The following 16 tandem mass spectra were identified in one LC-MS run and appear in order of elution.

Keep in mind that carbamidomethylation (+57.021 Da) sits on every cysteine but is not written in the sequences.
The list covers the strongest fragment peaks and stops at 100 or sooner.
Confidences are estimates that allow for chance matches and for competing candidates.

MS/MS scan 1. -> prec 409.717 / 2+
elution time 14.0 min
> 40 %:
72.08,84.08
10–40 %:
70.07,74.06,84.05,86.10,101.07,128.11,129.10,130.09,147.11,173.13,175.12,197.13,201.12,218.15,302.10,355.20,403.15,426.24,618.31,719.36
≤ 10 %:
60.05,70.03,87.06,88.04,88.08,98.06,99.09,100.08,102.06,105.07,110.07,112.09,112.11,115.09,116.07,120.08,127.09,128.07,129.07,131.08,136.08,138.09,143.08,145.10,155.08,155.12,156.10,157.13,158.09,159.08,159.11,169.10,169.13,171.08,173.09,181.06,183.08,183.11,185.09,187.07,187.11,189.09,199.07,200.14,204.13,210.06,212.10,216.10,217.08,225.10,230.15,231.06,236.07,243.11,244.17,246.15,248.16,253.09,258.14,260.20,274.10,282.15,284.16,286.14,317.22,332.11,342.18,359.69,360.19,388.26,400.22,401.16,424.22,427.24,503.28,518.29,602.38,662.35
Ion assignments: y1 147.11 | y2 218.15 | y3 317.22 | y4 388.26 | y5 503.28 | y6 618.31 | y7 719.36 | b2 201.12 | y1-H2O 129.10 | y1-NH3 130.09 | y2-H2O 200.14 | b2-H2O 183.11 | a2 173.13 | internal DAV 286.14 | internal DDA 302.10 | internal TDD 332.11 | internal DDAV 401.16 | internal TDDA 403.15 | imm(V) 72.08 | imm(T) 74.06 | imm(K-NH3) 84.08 | imm(D) 88.04
Best candidate: VTDDAVAK
Probability correct: 99%
Modifications: none | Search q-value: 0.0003 | Precursor neutral mass: 817.419 Da

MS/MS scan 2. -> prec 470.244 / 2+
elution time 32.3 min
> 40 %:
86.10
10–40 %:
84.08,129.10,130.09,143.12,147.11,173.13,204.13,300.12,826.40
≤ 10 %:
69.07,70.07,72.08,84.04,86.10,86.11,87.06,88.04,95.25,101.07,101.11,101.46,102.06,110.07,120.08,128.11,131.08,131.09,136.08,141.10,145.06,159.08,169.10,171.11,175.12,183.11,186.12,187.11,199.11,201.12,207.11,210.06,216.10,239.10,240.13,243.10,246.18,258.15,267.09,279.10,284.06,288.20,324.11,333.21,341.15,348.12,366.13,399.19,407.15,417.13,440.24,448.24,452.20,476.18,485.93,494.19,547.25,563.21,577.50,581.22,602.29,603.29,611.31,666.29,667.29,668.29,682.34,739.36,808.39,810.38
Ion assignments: y1 147.11 | y2 246.18 | y3 333.21 | y4 448.24 | y5 611.31 | y6 682.34 | y7 739.36 | y8 826.40 | b2 201.12 | b3 258.15 | y1-H2O 129.10 | y1-NH3 130.09 | y8-H2O 808.39 | b2-H2O 183.11 | b3-H2O 240.13 | a2 173.13 | internal SG 145.06 | internal SV-H2O 169.10 | internal SV 187.11 | internal SGA 216.10 | internal YD 279.10 | internal YDS-H2O 348.12 | internal YDS 366.13 | internal GAYD 407.15 | imm(V) 72.08 | imm(K-NH3) 84.08 | imm(L/I) 86.10 | imm(D) 88.04 | imm(K) 101.11 | imm(Y) 136.08 | y1-NH3 13C 131.09
Best candidate: ISGAYDSVK
Probability correct: 99%
Modifications: none | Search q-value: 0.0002 | Precursor neutral mass: 938.473 Da

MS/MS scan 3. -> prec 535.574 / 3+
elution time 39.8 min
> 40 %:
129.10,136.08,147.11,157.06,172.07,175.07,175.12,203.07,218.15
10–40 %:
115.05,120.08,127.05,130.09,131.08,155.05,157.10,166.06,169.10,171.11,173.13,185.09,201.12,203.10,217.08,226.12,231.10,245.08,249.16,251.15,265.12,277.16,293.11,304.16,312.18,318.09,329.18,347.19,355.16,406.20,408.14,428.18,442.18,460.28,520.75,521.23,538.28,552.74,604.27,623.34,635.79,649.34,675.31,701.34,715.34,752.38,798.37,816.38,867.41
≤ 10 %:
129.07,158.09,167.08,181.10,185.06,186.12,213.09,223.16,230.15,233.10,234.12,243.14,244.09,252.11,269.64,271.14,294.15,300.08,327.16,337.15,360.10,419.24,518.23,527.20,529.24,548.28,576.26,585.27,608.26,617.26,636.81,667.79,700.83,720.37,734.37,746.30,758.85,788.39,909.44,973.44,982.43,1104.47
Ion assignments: y1 147.11 | y2 294.15 | y8 973.44 | y9²⁺ 552.74 | y10²⁺ 617.26 | y11²⁺ 667.79 | b2 172.07 | b3 271.14 | y1-H2O 129.10 | y1-NH3 130.09 | y2-CH4SO 230.15 | y8-CH4SO 909.44 | y9-CH4SO²⁺ 520.75 | y10-CH4SO²⁺ 585.27 | y10-H2O²⁺ 608.26 | y11-CH4SO²⁺ 635.79 | b2-NH3 155.05 | b4-NH3 355.16
Best candidate: GNVTEMGNHEELM(ox)K
Probability correct: 90%
Modifications: oxidation on M13 | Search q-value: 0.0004 | Precursor neutral mass: 1603.700 Da

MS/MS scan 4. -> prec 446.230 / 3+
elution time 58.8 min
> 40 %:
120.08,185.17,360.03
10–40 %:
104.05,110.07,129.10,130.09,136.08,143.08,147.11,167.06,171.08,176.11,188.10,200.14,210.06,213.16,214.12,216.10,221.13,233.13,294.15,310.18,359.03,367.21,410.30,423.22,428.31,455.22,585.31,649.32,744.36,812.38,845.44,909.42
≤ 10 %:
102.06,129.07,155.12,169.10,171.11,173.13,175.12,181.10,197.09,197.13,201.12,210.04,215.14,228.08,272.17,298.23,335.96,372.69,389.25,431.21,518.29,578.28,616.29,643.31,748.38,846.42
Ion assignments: y1 147.11 | y2 294.15 | y3 431.21 | y4 578.28 | y5 649.32 | y6 812.38 | y7 909.42 | y7²⁺ 455.22 | b2 213.16 | y1-H2O 129.10 | y1-NH3 130.09 | y3-CH4SO 367.21 | y5-CH4SO 585.31 | y6-CH4SO 748.38 | y7-CH4SO²⁺ 423.22 | b3-NH3 310.18 | a2 185.17 | internal NT-CO 188.10 | internal VN 214.12 | internal NT 216.10 | internal PYAFH 616.29 | imm(M) 104.05 | imm(H) 110.07 | imm(F) 120.08 | imm(Y) 136.08
Best candidate: IVNTPYAFHM(ox)K
Probability correct: 99%
Modifications: oxidation on M10 | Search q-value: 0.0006 | Precursor neutral mass: 1335.668 Da

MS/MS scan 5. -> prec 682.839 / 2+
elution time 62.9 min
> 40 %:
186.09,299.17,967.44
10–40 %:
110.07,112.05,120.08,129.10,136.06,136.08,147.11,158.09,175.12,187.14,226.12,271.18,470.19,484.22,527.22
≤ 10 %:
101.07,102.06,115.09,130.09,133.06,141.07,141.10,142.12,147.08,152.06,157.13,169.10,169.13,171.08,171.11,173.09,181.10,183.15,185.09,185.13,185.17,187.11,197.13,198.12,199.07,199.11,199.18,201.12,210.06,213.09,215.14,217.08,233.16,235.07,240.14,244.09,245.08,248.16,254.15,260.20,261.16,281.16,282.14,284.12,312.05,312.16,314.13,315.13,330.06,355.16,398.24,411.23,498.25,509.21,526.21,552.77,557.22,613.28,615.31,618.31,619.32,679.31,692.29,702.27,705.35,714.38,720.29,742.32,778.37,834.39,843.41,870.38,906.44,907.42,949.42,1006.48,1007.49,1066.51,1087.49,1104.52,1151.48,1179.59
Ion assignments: y1 147.11 | y2 248.16 | y3 411.23 | y4 498.25 | y5 613.28 | y6 742.32 | y7 870.38 | y8 967.44 | y8²⁺ 484.22 | y9 1066.51 | y10 1179.59 | b2 186.09 | b3 299.17 | b4 398.24 | y1-H2O 129.10 | y1-NH3 130.09 | y8-H2O 949.42 | b3-H2O 281.16 | b3-NH3 282.14 | a2 158.09 | a3 271.18 | internal AL-CO 157.13 | internal VP-CO 169.13 | internal AL 185.13 | internal VP 197.13 | internal PQ-CO 198.12 | internal ED-CO 217.08 | internal PQ 226.12 | internal ED 245.08 | internal PQE 355.16 | internal PQED 470.19 | internal PQEDS 557.22 | imm(Q) 101.07 | imm(E) 102.06 | imm(Y) 136.08
Best candidate: NALVPQEDSYTK
Probability correct: 99%
Modifications: none | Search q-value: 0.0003 | Precursor neutral mass: 1363.663 Da

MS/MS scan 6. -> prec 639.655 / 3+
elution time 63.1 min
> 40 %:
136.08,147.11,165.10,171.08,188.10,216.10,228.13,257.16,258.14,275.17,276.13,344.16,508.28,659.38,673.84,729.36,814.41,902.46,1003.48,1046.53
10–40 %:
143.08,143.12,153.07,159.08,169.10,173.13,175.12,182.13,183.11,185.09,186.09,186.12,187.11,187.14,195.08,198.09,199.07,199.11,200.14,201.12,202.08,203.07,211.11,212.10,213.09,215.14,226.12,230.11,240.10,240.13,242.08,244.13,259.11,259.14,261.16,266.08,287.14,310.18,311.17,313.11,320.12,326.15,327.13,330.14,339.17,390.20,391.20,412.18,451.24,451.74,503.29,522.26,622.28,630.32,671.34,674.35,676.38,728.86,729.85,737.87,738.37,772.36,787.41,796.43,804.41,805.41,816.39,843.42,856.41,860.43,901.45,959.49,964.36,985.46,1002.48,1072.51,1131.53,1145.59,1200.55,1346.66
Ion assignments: y1 147.11 | y2 275.17 | y3 390.20 | y4 503.29 | y6 659.38 | y7 796.43 | y8 959.49 | y9 1046.53 | y10 1145.59 | y11²⁺ 630.32 | y12 1346.66 | y12²⁺ 673.84 | y13²⁺ 737.87 | y14²⁺ 787.41 | b2 216.10 | b3 344.16 | b7 772.36 | y2-H2O 257.16 | y2-NH3 258.14 | y13-H2O²⁺ 728.86 | y13-NH3²⁺ 729.36 | b2-H2O 198.09 | b2-NH3 199.07 | b3-H2O 326.15 | b3-NH3 327.13 | a2 188.10 | internal QSN 330.14 | imm(Y) 136.08 | y13²⁺ 13C 738.37
Best candidate: NTQVQSNVSYHGVLDQK
Probability correct: 99%
Modifications: none | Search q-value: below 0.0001 | Precursor neutral mass: 1915.943 Da

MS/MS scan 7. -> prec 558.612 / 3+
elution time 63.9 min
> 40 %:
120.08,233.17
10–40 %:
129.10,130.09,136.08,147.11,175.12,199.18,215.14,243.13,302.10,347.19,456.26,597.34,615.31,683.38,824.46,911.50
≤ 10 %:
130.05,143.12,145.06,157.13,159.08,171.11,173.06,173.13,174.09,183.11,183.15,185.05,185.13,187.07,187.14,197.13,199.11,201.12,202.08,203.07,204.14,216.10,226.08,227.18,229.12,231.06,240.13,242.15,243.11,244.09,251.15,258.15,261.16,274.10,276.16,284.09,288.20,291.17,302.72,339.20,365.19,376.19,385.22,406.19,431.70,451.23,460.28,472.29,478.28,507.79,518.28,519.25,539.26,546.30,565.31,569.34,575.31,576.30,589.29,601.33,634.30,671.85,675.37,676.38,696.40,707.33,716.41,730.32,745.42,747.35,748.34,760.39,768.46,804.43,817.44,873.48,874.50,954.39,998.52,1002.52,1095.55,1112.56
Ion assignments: y1 147.11 | y2 276.16 | y3 347.19 | y4 460.28 | y5 597.34 | y6 696.40 | y8 824.46 | y9 911.50 | y9²⁺ 456.26 | y10 998.52 | y11 1112.56 | y14²⁺ 707.33 | b2 261.16 | b3 376.19 | y1-H2O 129.10 | y1-NH3 130.09 | y2-H2O 258.15 | y11-NH3 1095.55 | a2 233.17 | internal AV-CO 143.12 | internal SG 145.06 | internal IA-CO 157.13 | internal GE-CO 159.08 | internal AV 171.11 | internal DG 173.06 | internal NS-CO 174.09 | internal IA 185.13 | internal GE 187.07 | internal ID-CO 201.12 | internal NS 202.08 | internal SGA 216.10 | internal EN-H2O 226.08 | internal ID 229.12 | internal EN 244.09 | internal HI 251.15 | internal DGE-H2O 284.09 | internal DGE 302.10 | internal GAVH 365.19 | internal HIAE 451.23 | imm(F) 120.08
Best candidate: FIDGENSSGAVHIAEK
Probability correct: 99%
Modifications: none | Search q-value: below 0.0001 | Precursor neutral mass: 1672.814 Da
Probably mixed in: RLDAINLENNETNR [z=3] - y1 175.12 | b3 385.22 | y4 519.25 | b5 569.34 | b6 683.38

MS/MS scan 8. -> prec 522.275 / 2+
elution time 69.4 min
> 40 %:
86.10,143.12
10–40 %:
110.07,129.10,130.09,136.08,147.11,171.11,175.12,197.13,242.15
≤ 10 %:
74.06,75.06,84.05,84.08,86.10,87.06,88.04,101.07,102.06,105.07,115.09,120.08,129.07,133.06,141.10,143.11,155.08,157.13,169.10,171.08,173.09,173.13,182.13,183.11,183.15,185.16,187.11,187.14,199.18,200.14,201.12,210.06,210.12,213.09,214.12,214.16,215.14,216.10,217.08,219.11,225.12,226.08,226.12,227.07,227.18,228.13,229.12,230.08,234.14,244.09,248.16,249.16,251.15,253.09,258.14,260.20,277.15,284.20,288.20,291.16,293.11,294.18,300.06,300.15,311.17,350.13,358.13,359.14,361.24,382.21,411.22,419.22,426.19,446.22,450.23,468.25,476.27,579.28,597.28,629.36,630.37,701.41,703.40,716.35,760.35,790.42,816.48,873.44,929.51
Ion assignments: y1 147.11 | y2 248.16 | y3 411.22 | y4 468.25 | y5 597.28 | y6 760.35 | y7 873.44 | b2 171.11 | b3 284.20 | y1-H2O 129.10 | y1-NH3 130.09 | y4-H2O 450.23 | y5-H2O 579.28 | a2 143.12 | internal IL-CO 199.18 | internal IL 227.18 | internal LY-CO 249.16 | internal LY 277.15 | internal YE 293.11 | internal YEG 350.13 | imm(T) 74.06 | imm(E-H2O) 84.05 | imm(K-NH3) 84.08 | imm(L/I) 86.10 | imm(E) 102.06 | imm(Y) 136.08
Best candidate: GILYEGYTK
Probability correct: 99%
Modifications: none | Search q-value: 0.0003 | Precursor neutral mass: 1042.535 Da

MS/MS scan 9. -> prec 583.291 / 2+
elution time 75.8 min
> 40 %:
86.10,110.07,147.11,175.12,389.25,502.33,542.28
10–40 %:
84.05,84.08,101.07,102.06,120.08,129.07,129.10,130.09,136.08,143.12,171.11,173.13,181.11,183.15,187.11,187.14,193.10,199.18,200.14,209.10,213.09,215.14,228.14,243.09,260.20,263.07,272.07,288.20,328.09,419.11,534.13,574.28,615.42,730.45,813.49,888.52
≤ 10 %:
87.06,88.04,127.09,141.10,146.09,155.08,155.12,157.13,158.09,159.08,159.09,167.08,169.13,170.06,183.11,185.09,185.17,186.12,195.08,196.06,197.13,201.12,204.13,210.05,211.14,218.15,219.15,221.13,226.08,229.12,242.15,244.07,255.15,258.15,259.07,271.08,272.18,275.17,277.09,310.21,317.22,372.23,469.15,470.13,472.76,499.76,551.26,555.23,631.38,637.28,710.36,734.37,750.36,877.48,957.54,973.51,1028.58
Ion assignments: y1 175.12 | y2 288.20 | y3 389.25 | y4 502.33 | y5 615.42 | y6 730.45 | y7 877.48 | y1-NH3 158.09 | y3-NH3 372.23 | y7-CH4SO 813.49 | y8-CH4SO 973.51 | b2-H2O 271.08 | b2-NH3 272.07 | b3-NH3 419.11 | b4-NH3 534.13 | a1 101.07 | parent-H2O²⁺ 574.28 | imm(Q-NH3) 84.05 | imm(L/I) 86.10 | imm(D) 88.04
Best candidate: QCM(ox)DIITIR
Probability correct: 99%
Modifications: oxidation on M3 | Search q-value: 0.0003 | Precursor neutral mass: 1164.567 Da

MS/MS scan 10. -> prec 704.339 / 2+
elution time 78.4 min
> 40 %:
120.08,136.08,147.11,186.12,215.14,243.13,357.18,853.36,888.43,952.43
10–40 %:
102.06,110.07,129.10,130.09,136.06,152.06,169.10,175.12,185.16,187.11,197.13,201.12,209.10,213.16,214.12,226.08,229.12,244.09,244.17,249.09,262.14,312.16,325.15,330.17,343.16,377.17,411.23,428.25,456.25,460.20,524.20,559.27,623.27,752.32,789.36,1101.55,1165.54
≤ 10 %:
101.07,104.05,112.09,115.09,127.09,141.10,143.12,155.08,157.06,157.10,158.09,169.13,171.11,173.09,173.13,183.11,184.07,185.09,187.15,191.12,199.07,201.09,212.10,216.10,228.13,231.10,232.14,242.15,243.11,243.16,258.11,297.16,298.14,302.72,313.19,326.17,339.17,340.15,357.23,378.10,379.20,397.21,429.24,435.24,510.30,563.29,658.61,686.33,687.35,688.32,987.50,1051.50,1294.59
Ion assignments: y1 147.11 | y2 262.14 | y3 377.17 | y4 524.20 | y5 623.27 | y6 752.32 | y7 853.36 | y8 952.43 | y9 1051.50 | y10 1165.54 | y11 1294.59 | b2 243.13 | b3 357.18 | b4 456.25 | y1-H2O 129.10 | y1-NH3 130.09 | y4-CH4SO 460.20 | y5-CH4SO 559.27 | y6-CH4SO 688.32 | y7-CH4SO 789.36 | y8-CH4SO 888.43 | y9-CH4SO 987.50 | y10-CH4SO 1101.55 | b3-H2O 339.17 | b3-NH3 340.15 | a2 215.14 | a4 428.25 | internal VTE-H2O 312.16 | internal NVV 313.19 | internal ENV-H2O 325.15 | internal VTE 330.17 | internal ENV 343.16 | internal M(ox)DD 378.10 | imm(E) 102.06 | imm(M) 104.05
Best candidate: IENVVTEVM(ox)DDK
Probability correct: 99%
Modifications: oxidation on M9 | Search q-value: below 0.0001 | Precursor neutral mass: 1406.663 Da

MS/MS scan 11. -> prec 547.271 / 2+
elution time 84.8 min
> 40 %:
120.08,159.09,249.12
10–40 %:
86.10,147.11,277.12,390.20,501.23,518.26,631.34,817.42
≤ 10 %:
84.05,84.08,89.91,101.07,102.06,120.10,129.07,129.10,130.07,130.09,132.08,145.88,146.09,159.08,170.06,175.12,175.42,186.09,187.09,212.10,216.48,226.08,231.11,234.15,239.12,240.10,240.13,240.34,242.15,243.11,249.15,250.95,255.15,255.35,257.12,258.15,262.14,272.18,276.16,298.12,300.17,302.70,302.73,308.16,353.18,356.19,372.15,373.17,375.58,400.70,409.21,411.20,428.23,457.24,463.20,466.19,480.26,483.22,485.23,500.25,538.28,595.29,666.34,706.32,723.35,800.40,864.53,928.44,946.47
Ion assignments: y1 147.11 | y2 276.16 | y3 390.20 | y4 518.26 | y5 631.34 | y6 817.42 | y7 946.47 | b2 277.12 | b3 463.20 | y1-H2O 129.10 | y1-NH3 130.09 | y2-H2O 258.15 | y3-NH3 373.17 | y4-H2O 500.25 | y4-NH3 501.23 | y6-NH3 800.40 | y6-NH3²⁺ 400.70 | a2 249.12 | internal LQ 242.15 | internal QN 243.11 | internal WL-CO 272.18 | internal WL 300.17 | internal LQN 356.19 | internal QNE 372.15 | internal WLQ 428.23 | internal LQNE 485.23 | imm(E-H2O) 84.05 | imm(K-NH3) 84.08 | imm(L/I) 86.10 | imm(Q) 101.07 | imm(E) 102.06 | imm(F) 120.08 | imm(W) 159.09
Best candidate: FEWLQNEK
Probability correct: 99%
Modifications: none | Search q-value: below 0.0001 | Precursor neutral mass: 1092.527 Da

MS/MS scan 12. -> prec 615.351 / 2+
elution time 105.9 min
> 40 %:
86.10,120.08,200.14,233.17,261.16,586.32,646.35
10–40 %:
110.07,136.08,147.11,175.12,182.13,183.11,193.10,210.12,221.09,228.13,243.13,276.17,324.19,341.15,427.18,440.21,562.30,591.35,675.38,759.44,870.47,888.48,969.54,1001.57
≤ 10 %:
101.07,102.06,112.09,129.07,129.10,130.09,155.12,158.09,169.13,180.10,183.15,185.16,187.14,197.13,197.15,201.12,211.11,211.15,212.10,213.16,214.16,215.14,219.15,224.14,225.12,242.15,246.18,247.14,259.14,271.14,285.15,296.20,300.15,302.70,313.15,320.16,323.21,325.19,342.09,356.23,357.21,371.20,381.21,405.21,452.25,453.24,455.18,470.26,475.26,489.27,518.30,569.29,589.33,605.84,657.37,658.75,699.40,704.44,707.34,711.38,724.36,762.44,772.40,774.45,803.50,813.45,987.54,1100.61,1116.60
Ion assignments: y1 147.11 | y2 246.18 | y4 489.27 | y5 586.32 | y6 699.40 | y7 813.45 | y8 870.47 | y9 969.54 | y10 1116.60 | b2 261.16 | y1-H2O 129.10 | y1-NH3 130.09 | y3-H2O 357.21 | y5-NH3 569.29 | a2 233.17 | internal VGN 271.14 | internal GNL 285.15 | internal NLP 325.19 | internal PNE 341.15 | internal PNEV 440.21 | imm(L/I) 86.10 | imm(E) 102.06 | imm(F) 120.08
Best candidate: LFVGNLPNEVK
Probability correct: 99%
Modifications: none | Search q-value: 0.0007 | Precursor neutral mass: 1228.687 Da
Probably mixed in: QVIELGALETR [z=2] - y1 175.12 | b2 228.13 | y2 276.17 | y3 405.21 | b4 470.26 | y4 518.30 | y5 589.33 | y6 646.35 | y7 759.44 | y8 888.48 | y9 1001.57

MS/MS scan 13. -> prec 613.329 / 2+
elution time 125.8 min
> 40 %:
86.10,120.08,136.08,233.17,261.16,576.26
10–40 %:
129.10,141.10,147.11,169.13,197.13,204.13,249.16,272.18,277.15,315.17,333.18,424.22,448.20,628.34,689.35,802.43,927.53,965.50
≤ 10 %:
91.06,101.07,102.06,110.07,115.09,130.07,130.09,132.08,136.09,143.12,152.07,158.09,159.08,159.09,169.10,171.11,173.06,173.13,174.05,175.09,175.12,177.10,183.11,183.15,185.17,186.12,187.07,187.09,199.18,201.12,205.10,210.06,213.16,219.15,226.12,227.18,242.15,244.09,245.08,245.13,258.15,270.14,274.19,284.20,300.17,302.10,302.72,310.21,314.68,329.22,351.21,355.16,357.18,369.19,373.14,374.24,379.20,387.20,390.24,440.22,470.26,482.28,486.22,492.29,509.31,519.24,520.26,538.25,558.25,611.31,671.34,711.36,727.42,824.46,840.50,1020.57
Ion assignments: y1 147.11 | y2 204.13 | y3 333.18 | y4 448.20 | y5 519.24 | y6 576.26 | y7 689.35 | y8 802.43 | y9 965.50 | b2 261.16 | b3 424.22 | y1-H2O 129.10 | y1-NH3 130.09 | y2-H2O 186.12 | y3-H2O 315.17 | y6-H2O 558.25 | y7-H2O 671.34 | a2 233.17 | internal LG-CO 143.12 | internal LG 171.11 | internal AD 187.07 | internal LL-CO 199.18 | internal LL 227.18 | internal LGA 242.15 | internal GAD 244.09 | internal DE 245.08 | internal LY-CO 249.16 | internal LY 277.15 | internal LLG 284.20 | internal DEG 302.10 | internal LGAD 357.18 | internal GADE 373.14 | internal LYL 390.24 | imm(L/I) 86.10 | imm(E) 102.06 | imm(F) 120.08 | imm(Y) 136.08
Best candidate: FLYLLGADEGK
Probability correct: 99%
Modifications: none | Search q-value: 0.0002 | Precursor neutral mass: 1224.643 Da
Probably mixed in: LWSLVPQEVR [z=2] - y1 175.12 | y2 274.19 | b2 300.17 | b3 387.20 | y5 628.34 | y7 840.50 | y8 927.53

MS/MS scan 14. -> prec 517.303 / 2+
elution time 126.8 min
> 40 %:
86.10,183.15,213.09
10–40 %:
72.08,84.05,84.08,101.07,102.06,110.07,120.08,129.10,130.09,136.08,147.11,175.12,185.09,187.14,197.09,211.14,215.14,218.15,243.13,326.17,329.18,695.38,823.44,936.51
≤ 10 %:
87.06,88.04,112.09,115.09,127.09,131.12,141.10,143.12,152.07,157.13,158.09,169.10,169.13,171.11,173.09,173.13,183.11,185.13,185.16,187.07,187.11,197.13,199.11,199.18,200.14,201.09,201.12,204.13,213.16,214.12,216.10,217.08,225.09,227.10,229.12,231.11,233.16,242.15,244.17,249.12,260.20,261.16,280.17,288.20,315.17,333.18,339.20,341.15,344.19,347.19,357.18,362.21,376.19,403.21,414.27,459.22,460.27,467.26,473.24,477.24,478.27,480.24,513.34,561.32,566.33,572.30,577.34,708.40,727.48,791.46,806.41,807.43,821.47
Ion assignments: y1 147.11 | y2 260.20 | y4 478.27 | y5 577.34 | y7 791.46 | b2 243.13 | y1-H2O 129.10 | y1-NH3 130.09 | y4-CH4SO 414.27 | y5-CH4SO 513.34 | b3-H2O 326.17 | a2 215.14 | imm(V) 72.08 | imm(E-H2O) 84.05 | imm(K-NH3) 84.08 | imm(L/I) 86.10 | imm(E) 102.06
Best candidate: LETIVAM(ox)LK
Probability correct: 98%
Modifications: oxidation on M7 | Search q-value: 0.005 | Precursor neutral mass: 1032.591 Da

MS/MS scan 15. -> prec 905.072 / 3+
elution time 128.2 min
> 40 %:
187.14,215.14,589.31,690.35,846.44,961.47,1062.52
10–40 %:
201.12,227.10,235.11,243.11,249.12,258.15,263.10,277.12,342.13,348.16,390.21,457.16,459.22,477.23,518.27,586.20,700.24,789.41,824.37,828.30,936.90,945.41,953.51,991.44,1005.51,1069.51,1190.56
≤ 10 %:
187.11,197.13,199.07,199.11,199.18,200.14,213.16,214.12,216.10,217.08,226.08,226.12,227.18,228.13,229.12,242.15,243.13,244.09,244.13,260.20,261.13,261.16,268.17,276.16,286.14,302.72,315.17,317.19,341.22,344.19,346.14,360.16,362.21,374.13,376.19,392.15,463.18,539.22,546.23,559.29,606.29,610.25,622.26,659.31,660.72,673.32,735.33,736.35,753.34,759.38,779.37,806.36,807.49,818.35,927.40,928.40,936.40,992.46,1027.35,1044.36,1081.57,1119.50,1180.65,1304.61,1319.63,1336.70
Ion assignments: y2 276.16 | y3 390.21 | y4 518.27 | y5 589.31 | y6 690.35 | y7 789.41 | y8 846.44 | y9 961.47 | y10 1062.52 | y11 1190.56 | y12 1304.61 | y17²⁺ 945.41 | b2 215.14 | b3 362.21 | b4 477.23 | b6 753.34 | b7 824.37 | y6-NH3 673.32 | y17-H2O²⁺ 936.40 | y17-NH3²⁺ 936.90 | b2-H2O 197.13 | b3-H2O 344.19 | b4-H2O 459.22 | b5-H2O 606.29 | b6-H2O 735.33 | b7-H2O 806.36 | a2 187.14 | internal TD-H2O 199.07 | internal PE-CO 199.11 | internal VT 201.12 | internal NT 216.10 | internal TD 217.08 | internal EN-H2O 226.08 | internal PE 227.10 | internal FD-CO 235.11 | internal NQ 243.11 | internal EN 244.09 | internal FE-CO 249.12 | internal GVT 258.15 | internal LF 261.16 | internal FD 263.10 | internal FE 277.12 | internal PED 342.13 | internal FEA 348.16 | internal DFE-H2O 374.13 | internal LFD 376.19 | internal DFE 392.15 | internal PEDD 457.16 | internal DFEA 463.18 | internal FDFE 539.22 | internal PEDDE 586.20 | internal PEDDEN 700.24
Best candidate: TLFDFEAPEDDENQTDGVTAQNTR
Probability correct: 99%
Modifications: none | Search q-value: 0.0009 | Precursor neutral mass: 2712.194 Da

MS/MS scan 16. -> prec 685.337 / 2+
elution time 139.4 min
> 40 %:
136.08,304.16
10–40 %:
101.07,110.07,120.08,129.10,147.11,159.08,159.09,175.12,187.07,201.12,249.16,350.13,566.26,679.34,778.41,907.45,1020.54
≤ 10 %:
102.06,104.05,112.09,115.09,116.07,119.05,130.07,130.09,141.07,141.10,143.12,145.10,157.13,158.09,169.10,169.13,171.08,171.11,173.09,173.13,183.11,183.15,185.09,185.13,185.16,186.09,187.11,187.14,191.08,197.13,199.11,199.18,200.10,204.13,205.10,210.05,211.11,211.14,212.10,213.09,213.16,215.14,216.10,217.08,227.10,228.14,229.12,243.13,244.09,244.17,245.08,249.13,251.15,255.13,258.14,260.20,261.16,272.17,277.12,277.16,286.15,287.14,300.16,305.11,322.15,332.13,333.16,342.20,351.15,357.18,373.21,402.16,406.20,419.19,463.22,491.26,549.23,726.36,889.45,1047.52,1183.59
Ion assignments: y1 175.12 | y2 304.16 | y3 419.19 | y4 566.26 | y5 679.34 | y6 778.41 | y7 907.45 | y8 1020.54 | y9 1183.59 | b2 187.07 | b3 350.13 | b4 463.22 | y1-NH3 158.09 | y2-NH3 287.14 | y3-NH3 402.16 | y4-NH3 549.23 | b3-H2O 332.13 | a2 159.08 | internal VI-CO 185.16 | internal EV-CO 201.12 | internal EV-H2O 211.11 | internal VI 213.16 | internal LE-CO 215.14 | internal DE-CO 217.08 | internal EV 229.12 | internal LE 243.13 | internal DE 245.08 | internal YL-CO 249.16 | internal IF 261.16 | internal YL 277.16 | internal LEV 342.20 | internal EYL 406.20 | imm(E) 102.06 | imm(R-NH3) 112.09 | imm(F) 120.08 | imm(Y) 136.08
Best candidate: GEYLEVIFDER
Probability correct: 99%
Modifications: none | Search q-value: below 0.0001 | Precursor neutral mass: 1368.659 Da

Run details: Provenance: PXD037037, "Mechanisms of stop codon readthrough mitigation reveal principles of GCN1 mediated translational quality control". Species in the dataset: Caenorhabditis elegans and Homo sapiens. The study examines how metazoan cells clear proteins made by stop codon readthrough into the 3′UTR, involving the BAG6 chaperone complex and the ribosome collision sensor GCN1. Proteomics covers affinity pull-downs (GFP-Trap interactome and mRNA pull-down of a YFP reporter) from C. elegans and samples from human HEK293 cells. Proteolysis was carried out with trypsin. Acquisition details: instrument Q Exactive HF, fragmentation HCD.